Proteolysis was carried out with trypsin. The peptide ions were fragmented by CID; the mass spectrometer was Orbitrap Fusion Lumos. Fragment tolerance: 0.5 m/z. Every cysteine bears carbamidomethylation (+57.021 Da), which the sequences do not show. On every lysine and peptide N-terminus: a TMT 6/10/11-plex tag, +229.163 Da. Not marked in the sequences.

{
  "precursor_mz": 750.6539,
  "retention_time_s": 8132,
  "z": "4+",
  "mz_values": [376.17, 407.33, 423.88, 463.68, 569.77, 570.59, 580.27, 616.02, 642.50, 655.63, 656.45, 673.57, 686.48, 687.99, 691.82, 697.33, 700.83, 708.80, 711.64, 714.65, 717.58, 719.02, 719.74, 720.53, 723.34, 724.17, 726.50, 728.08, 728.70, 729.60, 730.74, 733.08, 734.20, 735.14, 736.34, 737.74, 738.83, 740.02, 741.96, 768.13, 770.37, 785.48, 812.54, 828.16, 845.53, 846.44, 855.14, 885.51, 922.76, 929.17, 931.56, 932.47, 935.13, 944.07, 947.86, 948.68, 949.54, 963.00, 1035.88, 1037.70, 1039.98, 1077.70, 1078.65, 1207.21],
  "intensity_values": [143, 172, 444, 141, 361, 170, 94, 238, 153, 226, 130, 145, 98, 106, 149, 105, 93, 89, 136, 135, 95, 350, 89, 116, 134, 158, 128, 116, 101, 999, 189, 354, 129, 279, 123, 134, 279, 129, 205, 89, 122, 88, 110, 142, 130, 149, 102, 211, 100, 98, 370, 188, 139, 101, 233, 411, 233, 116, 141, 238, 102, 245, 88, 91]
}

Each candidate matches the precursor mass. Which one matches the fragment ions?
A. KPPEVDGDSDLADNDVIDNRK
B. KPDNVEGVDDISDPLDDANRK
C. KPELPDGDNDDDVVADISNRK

Best fit: C
Matched b and y ions by option: 5 for A, 5 for B and 22 for C.

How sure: 99%
Annotated peaks:
729.60	y18^3
423.88	y5^2
931.56	y15^2
569.77	b6^2
1077.70	b16^2
1037.70	y17^2
885.51	b12^2
407.33	b3^2
846.44	y5
673.57	y10^2
376.17	y1
828.16	b11^2
935.13	b13^2
845.53	y13^2
770.37	b10^2
1207.21	y20^2
785.48	a3